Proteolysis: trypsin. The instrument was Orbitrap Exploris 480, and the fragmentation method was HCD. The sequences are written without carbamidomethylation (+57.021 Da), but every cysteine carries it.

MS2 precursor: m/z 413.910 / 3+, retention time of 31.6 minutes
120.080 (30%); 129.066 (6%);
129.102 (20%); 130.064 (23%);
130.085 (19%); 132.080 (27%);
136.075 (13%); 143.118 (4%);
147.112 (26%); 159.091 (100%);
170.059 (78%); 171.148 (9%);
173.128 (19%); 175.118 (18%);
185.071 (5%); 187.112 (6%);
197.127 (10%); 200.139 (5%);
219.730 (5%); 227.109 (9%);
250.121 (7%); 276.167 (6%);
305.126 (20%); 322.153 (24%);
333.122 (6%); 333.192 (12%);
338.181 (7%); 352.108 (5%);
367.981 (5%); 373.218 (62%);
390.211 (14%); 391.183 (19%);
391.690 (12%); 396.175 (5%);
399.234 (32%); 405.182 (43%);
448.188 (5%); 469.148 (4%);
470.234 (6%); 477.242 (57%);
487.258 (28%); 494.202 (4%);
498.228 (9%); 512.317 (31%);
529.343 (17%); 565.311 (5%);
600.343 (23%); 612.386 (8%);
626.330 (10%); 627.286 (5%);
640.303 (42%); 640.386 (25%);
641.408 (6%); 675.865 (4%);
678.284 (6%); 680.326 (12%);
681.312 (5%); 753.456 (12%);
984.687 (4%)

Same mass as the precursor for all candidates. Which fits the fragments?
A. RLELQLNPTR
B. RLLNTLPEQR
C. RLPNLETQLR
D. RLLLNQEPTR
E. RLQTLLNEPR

Option A. Ion matches (b and y): 9 for A, 1 for B, 1 for C, 4 for D and 2 for E.

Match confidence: secure, 99%
Matched peaks:
y1 175.118
y3²⁺ 187.112
y2 276.167
y3 373.218
b3 399.234
y4-NH3 470.234
y4 487.258
b4 512.317
y5 600.343
b6 753.456